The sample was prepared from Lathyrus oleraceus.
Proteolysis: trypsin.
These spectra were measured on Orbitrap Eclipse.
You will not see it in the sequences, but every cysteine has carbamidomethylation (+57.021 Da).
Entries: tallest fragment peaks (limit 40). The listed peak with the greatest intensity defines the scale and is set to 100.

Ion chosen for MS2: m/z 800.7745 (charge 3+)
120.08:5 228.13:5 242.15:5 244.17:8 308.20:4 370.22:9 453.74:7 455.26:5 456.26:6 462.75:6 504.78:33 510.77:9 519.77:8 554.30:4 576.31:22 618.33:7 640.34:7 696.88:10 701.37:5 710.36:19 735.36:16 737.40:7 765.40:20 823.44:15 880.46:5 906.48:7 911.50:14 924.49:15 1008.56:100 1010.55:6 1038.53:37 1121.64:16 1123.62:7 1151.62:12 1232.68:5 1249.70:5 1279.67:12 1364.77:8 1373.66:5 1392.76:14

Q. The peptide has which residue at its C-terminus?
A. The residue is lysine (K).

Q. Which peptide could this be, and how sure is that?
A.
1) NVRPGADLTNLQLPPLFYFPK [0.99]

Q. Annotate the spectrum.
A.
244.17	y2
554.30	y4
701.37	y5
911.50	y7
456.26	y7++
1008.56	y8
504.78	y8++
1121.64	y9
1249.70	y10
370.22	b3
710.36	b7
823.44	b8
924.49	b9
462.75	b9++
1038.53	b10
519.77	b10++
1151.62	b11
576.31	b11++
1279.67	b12
640.34	b12++
1392.76	b13
696.88	b13++
1232.68	y10-NH3
906.48	b9-H2O
453.74	b9-H2O++
510.77	b10-H2O++
1123.62	a11
1364.77	a13
228.13	NL internal
242.15	LQ internal
308.20	LPP internal
455.26	PPLF internal
618.33	PPLFY internal
765.40	PPLFYF internal
120.08	Imm-F